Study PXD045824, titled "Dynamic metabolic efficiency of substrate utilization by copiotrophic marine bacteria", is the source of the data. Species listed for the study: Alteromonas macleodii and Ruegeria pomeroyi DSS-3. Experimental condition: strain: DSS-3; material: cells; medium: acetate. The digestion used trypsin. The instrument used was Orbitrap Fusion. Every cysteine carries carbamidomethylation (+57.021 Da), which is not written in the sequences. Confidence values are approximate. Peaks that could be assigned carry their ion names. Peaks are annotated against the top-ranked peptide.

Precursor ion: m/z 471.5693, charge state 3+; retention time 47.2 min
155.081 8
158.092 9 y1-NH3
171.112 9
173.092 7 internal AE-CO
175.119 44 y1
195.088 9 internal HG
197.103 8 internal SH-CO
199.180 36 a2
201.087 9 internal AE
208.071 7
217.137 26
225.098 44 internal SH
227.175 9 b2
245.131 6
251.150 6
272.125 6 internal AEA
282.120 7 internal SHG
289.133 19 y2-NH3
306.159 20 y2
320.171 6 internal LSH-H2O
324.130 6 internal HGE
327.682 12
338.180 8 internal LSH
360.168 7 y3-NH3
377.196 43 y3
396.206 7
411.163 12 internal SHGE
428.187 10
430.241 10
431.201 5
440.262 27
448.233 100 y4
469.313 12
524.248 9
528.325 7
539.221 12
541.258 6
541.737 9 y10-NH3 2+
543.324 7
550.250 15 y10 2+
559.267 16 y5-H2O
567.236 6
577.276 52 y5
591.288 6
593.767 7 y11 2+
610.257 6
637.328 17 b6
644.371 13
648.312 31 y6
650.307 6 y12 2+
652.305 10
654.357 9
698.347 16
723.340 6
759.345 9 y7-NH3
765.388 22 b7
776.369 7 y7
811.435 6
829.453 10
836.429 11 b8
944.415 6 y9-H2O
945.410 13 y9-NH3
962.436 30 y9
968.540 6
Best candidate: LLSHGEQAEAAMR
Assignment confidence: 99%
Also possible: none in contention
PTMs: none | Molecular formula: C58H97N19O20S | Calculated mass: 1411.6878 Da | Precursor mass error: -1.2 ppm | Bonds covered: 11 of 12 | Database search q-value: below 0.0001 | Precursor neutral mass: 1411.686 Da | Order not fixed by the main ion series: G5-E6